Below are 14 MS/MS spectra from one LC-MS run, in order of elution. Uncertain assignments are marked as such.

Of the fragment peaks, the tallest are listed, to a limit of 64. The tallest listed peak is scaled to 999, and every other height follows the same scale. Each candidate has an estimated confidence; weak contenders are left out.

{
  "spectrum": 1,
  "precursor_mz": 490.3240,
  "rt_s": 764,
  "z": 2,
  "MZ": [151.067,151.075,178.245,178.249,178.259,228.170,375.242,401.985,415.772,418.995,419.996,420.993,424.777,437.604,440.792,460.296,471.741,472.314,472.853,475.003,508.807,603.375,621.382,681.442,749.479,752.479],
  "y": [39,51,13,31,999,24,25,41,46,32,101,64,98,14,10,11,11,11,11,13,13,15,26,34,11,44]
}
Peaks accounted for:
* 424.78 = b8++
* 415.77 = b8-H2O++
* 752.48 = y7
* 681.44 = y6
* 621.38 = b6
* 375.24 = b7++
* 228.17 = b2
* 603.38 = b6-H2O
* 749.48 = b7
* 440.79 = y8++
Possible peptides:
- VKAHGKKVL - 99%
Intensity explained: 19% | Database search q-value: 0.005

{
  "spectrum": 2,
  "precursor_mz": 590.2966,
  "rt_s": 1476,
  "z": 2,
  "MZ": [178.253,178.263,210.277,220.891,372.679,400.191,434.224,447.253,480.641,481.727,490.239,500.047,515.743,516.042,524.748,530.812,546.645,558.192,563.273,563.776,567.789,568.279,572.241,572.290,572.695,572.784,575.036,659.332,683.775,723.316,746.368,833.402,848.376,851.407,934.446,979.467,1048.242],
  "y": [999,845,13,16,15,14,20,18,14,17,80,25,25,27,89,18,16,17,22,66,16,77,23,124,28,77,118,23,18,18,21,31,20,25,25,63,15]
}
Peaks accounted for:
* 524.75 = b10++
* 490.24 = y9++
* 979.47 = y9
* 833.40 = b8
* 934.45 = b9
* 515.74 = b10-H2O++
* 851.41 = y8
* 659.33 = b6
* 746.37 = b7
* 434.22 = y4
* 723.32 = y7
* 481.73 = y9-NH3++
Possible peptides:
- SIQKDSSSTNL - 90%
Intensity explained: 14% | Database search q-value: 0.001

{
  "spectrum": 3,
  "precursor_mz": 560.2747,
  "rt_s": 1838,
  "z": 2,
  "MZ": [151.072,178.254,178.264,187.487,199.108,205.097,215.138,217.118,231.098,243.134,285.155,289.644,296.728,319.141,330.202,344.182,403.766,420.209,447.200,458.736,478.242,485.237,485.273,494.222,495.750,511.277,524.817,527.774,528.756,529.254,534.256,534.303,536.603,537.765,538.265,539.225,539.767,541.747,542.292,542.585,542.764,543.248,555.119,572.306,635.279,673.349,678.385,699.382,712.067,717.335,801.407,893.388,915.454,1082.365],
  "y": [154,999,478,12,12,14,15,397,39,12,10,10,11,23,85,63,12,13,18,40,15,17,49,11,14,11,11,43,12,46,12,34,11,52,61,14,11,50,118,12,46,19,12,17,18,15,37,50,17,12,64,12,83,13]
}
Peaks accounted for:
* 915.45 = b8
* 801.41 = b7
* 485.27 = b4
* 319.14 = y2
* 447.20 = y3
* 635.28 = y5
* 572.31 = b5
* 673.35 = b6
* 205.10 = y1
Possible peptides:
- KINESTQNW - 90%
Intensity explained: 9% | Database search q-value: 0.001

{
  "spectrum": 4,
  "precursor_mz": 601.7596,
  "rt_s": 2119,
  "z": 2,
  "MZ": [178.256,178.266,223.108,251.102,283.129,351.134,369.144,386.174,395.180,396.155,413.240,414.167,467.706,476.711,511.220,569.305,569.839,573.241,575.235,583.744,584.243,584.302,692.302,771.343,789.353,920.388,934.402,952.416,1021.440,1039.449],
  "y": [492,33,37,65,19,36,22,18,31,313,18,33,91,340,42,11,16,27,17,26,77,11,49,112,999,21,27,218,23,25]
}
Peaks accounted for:
* 789.35 = y7
* 476.71 = y8++
* 396.16 = b3-H2O
* 952.42 = y8
* 771.34 = y7-H2O
* 467.71 = y8-H2O++
* 251.10 = b2
* 692.30 = y6
* 511.22 = b4
* 223.11 = a2
* 414.17 = b3
* 395.18 = y7++
* 934.40 = y8-H2O
* 573.24 = y5-H2O
* 1039.45 = y9
* 1021.44 = b9
* 920.39 = b8
* 283.13 = y2
* 386.17 = a3
Possible peptides:
- YSYPTGNHTY - 99%
Intensity explained: 77% | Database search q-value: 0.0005

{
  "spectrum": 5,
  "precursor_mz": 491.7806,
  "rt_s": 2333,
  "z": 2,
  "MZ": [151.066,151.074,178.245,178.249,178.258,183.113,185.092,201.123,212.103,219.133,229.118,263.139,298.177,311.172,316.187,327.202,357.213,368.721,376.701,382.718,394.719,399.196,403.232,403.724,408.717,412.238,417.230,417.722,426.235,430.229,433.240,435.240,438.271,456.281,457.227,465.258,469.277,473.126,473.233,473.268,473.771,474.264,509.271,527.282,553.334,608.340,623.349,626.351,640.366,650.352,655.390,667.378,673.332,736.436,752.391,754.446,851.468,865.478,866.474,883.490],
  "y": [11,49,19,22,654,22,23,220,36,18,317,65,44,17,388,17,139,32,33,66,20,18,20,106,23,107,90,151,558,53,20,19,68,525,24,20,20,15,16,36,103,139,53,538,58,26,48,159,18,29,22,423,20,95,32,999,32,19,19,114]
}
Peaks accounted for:
* 754.45 = y7
* 426.24 = b8++
* 527.28 = y5
* 456.28 = b4
* 667.38 = b6
* 316.19 = y3
* 229.12 = b2
* 201.12 = a2
* 626.35 = y6
* 417.72 = b8-NH3++
* 357.21 = b3
* 883.49 = y8
* 736.44 = y7-H2O
* 417.23 = b8-H2O++
* 438.27 = b4-H2O
* 382.72 = b7++
* 553.33 = b5
* 430.23 = y4
* 509.27 = y5-H2O
* 298.18 = y3-H2O
* 212.10 = int. PN
* 851.47 = b8
* 368.72 = y7-H2O++
* 650.35 = b6-NH3
* 608.34 = y6-H2O
* 185.09 = int. PS
* 433.24 = y8-H2O++
* 866.47 = y8-H2O M+1
* 865.48 = y8-H2O
* 219.13 = y2
* 311.17 = int. VPN
Possible peptides:
- VEKVPNPSL - 99%
Intensity explained: 76% | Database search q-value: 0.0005

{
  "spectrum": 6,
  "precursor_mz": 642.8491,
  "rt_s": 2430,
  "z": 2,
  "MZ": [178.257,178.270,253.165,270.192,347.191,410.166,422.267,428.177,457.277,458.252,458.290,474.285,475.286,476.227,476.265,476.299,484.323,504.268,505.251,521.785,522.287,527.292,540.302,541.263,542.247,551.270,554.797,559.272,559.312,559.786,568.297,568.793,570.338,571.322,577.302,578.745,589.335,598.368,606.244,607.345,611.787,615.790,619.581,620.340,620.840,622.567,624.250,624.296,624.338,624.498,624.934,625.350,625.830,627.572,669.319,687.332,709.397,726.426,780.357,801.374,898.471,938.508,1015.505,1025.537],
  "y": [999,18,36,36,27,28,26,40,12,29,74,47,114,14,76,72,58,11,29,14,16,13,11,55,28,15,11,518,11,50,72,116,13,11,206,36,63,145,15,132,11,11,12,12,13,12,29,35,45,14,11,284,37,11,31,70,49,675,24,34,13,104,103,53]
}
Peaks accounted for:
* 726.43 = b6
* 559.27 = y5
* 577.30 = b10++
* 598.37 = b5
* 568.79 = b10-NH3++
* 938.51 = b8
* 1015.51 = y9
* 568.30 = b10-H2O++
* 687.33 = y6
* 484.32 = b4
* 541.26 = y5-H2O
* 1025.54 = b9
* 709.40 = b6-NH3
* 428.18 = int. QPDS
* 253.17 = b2-NH3
* 270.19 = b2
* 801.37 = y7
* 669.32 = y6-H2O
* 542.25 = y5-NH3
* 347.19 = y3
* 504.27 = b9-H2O++
Possible peptides:
- LRTLNQPDSQL - 99%
Intensity explained: 49% | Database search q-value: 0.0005

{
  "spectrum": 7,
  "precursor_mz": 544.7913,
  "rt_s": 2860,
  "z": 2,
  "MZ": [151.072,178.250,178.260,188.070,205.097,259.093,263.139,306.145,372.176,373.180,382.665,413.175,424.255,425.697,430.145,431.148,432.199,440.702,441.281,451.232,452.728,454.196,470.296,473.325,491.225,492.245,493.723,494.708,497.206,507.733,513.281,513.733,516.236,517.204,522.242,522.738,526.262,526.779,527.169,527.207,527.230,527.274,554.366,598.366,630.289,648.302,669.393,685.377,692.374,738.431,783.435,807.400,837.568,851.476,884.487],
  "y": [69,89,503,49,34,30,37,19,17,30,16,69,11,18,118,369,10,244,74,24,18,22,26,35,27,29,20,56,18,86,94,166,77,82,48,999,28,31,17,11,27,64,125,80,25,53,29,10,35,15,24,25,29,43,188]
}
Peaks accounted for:
* 884.49 = b8
* 554.37 = b5
* 517.20 = y4-H2O
* 441.28 = b4
* 648.30 = y5
* 205.10 = y1
* 669.39 = b6
* 630.29 = y5-H2O
* 783.44 = b7
* 306.15 = y2
* 424.26 = b4-NH3
Possible peptides:
- KVNVIDNTW - 90%
Intensity explained: 15% | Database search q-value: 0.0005

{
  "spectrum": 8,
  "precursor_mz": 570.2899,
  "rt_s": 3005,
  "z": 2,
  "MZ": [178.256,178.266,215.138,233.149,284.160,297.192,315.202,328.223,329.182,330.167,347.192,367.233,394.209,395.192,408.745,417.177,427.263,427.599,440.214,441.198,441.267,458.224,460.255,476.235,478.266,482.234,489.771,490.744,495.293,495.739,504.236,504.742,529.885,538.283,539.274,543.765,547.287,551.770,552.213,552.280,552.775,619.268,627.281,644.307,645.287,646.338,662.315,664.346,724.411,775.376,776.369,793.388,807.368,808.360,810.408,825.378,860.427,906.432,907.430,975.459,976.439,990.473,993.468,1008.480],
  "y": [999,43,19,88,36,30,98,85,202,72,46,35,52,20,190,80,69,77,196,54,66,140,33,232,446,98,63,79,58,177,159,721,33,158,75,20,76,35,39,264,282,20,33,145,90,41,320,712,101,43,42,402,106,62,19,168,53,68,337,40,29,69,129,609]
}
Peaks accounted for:
* 504.74 = b8++
* 664.35 = b5
* 1008.48 = b8
* 478.27 = b4
* 793.39 = b6
* 907.43 = b7
* 662.32 = y5
* 476.24 = y4
* 329.18 = y3-H2O
* 495.74 = b8-H2O++
* 825.38 = y6
* 644.31 = y5-H2O
* 458.22 = y4-H2O
* 993.47 = y8-H2O
* 807.37 = y6-H2O
* 315.20 = b3
* 645.29 = y5-NH3
* 233.15 = y2
* 330.17 = y3-NH3
* 990.47 = b8-H2O
* 906.43 = y7-H2O
* 347.19 = y3
* 775.38 = b6-H2O
* 646.34 = b5-H2O
* 460.26 = b4-H2O
* 297.19 = b3-H2O
* 215.14 = y2-H2O
Possible peptides:
- KSVYWENTL - 99%
Intensity explained: 59% | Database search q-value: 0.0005

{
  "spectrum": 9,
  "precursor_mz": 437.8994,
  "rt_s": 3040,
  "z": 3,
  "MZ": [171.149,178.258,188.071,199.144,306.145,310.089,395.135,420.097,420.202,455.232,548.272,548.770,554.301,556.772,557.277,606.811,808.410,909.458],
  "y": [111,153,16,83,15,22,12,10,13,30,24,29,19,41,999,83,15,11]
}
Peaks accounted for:
* 557.28 = y8++
* 171.15 = a2
* 606.81 = y9++
* 199.14 = b2
* 455.23 = y7-H2O++
* 548.77 = y8-NH3++
* 548.27 = y8-H2O++
* 554.30 = b9++
* 306.15 = y2
* 909.46 = y7-H2O
Possible peptides:
- VVWENKHITW - 90%
Intensity explained: 83% | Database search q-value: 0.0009

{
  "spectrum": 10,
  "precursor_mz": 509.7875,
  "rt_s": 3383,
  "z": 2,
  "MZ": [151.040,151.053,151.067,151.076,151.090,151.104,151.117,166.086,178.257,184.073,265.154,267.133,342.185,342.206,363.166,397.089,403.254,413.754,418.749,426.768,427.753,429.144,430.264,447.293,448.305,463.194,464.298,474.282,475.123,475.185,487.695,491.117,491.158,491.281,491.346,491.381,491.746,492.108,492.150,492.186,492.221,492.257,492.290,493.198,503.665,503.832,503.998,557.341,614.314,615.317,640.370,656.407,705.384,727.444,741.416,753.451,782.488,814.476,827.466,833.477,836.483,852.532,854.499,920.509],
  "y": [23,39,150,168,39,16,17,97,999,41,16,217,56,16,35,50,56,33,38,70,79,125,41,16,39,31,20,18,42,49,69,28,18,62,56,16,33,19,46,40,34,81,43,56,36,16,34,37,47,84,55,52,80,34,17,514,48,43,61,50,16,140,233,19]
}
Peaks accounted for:
* 656.41 = b6
* 814.48 = b8
* 557.34 = b5
* 363.17 = y3
* 727.44 = b7
* 413.75 = y7-H2O++
Possible peptides:
- SSRLLVASW - 90%
Intensity explained: 5% | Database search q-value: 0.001

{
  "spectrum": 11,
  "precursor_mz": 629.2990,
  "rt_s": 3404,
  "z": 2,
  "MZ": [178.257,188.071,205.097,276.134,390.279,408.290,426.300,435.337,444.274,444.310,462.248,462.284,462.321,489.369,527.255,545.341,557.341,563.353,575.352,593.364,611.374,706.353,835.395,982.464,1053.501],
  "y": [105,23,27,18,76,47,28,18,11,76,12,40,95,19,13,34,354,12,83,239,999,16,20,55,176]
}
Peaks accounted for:
* 1053.50 = b10
* 982.46 = b9
* 205.10 = y1
* 835.40 = b8
* 276.13 = y2
* 706.35 = b7
* 527.26 = b10++
Possible peptides:
- KSFGSAQEFAW - 90%
Intensity explained: 13% | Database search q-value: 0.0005

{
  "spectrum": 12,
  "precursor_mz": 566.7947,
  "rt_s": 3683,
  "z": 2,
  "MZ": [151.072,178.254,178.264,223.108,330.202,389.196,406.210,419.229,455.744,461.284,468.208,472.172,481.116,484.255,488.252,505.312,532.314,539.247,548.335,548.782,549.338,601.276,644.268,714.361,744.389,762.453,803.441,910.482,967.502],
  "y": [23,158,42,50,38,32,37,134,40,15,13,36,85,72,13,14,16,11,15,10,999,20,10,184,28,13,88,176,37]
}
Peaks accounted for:
* 714.36 = b6
* 910.48 = b8
* 419.23 = y4
* 484.26 = b9++
* 223.11 = y2
* 455.74 = b8++
* 406.21 = b7++
* 967.50 = b9
* 389.20 = b3
* 744.39 = y7
* 601.28 = b5
* 532.31 = y5
Possible peptides:
- MTRPDLPVGF - 99%
Intensity explained: 34% | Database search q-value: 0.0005

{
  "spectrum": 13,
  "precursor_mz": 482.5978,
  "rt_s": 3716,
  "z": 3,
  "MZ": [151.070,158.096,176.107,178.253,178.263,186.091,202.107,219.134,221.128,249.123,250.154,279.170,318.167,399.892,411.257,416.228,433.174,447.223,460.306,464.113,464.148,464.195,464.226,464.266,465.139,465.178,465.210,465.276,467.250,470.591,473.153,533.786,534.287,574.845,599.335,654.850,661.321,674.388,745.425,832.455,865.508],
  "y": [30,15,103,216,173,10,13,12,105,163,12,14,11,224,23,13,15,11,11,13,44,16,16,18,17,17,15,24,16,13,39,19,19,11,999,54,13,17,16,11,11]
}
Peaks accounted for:
* 599.34 = y11++
* 399.89 = y11+++
* 249.12 = b2
* 221.13 = a2
* 279.17 = y2
* 318.17 = b6-H2O++
Possible peptides:
- FTPAVHASLDKFL - 60%

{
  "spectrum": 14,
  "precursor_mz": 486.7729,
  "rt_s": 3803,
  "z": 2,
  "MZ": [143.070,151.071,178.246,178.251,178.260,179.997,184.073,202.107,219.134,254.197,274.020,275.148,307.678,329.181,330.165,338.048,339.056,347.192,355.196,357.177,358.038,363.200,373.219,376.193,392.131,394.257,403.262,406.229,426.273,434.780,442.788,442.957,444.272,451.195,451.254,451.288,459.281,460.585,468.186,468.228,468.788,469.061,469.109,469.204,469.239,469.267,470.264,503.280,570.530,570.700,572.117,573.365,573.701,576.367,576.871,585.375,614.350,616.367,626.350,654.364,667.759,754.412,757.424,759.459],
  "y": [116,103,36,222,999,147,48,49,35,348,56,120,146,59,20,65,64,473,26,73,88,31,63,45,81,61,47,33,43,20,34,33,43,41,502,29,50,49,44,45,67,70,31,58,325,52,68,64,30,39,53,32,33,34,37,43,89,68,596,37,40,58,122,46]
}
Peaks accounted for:
* 626.35 = b6
* 347.19 = y3
* 357.18 = b3
* 616.37 = y6
* 470.26 = b4
* 503.28 = y5
* 329.18 = a3
* 754.41 = b7
* 219.13 = y2
* 330.17 = y3-NH3
Possible peptides:
- NEIIGVQSL - 90%
Intensity explained: 23% | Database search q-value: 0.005

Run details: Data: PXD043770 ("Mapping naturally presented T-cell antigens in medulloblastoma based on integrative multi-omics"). Material from Homo sapiens was analysed. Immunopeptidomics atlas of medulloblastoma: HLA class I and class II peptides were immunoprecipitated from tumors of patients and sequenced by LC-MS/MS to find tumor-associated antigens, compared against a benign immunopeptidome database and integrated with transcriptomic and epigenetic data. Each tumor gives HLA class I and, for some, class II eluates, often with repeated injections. The sample: material: brain tumor tissue; clinical group: medulloblastoma; extract: HLA class I immunoprecipitation (W6/32). No protease step here; the peptides were measured undigested. Peptides were fragmented with CID and the spectra were recorded on Orbitrap Fusion Lumos.